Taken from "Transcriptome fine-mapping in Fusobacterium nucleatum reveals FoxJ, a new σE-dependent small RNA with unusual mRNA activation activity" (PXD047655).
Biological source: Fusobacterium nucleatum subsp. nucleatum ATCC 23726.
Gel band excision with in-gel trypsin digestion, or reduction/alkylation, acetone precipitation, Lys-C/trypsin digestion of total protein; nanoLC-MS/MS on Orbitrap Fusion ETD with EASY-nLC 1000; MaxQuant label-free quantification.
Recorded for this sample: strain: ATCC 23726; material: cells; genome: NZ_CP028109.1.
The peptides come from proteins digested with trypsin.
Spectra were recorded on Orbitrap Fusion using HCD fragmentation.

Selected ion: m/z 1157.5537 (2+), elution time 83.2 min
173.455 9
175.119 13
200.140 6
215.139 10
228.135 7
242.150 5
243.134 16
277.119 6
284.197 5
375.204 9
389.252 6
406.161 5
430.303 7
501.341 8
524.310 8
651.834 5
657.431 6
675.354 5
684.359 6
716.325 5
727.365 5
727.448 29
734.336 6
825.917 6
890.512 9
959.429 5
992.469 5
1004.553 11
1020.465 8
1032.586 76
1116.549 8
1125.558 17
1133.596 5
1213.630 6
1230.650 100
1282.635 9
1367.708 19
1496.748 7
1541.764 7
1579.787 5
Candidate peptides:
#1 ELLEDAM(ox)EHPENYPQLTIR (confident)
Bond coverage: 10 of 18 | From protein: Formate acetyltransferase (pflB, D5RDZ7) | Position in protein: 697-715 | Species: Fusobacterium nucleatum | Observed mass: 2313.093 Da | Residues the ladder does not order: E1-L2, L3-M7, P14-L16, T17-I18
Labelled peaks: y1 +R = 175.119 | y3 +TI = 389.252 | y6 +PQL = 727.448 | y7 +Y = 890.512 | y8 +N = 1004.553 | y9 +E = 1133.596 | y10 +P = 1230.650 | y11 +H = 1367.708 | y11 2+ = 684.359 | y12 +E = 1496.748 | b2 +EL = 243.134 | y10-NH3 = 1213.630 | y11-H2O 2+ = 675.354 | y13-CH4SO = 1579.787 | b9-CH4SO = 1020.465 | a2 = 215.139 | p-CH4SO 2+ = 1125.558 | int. QL = 242.150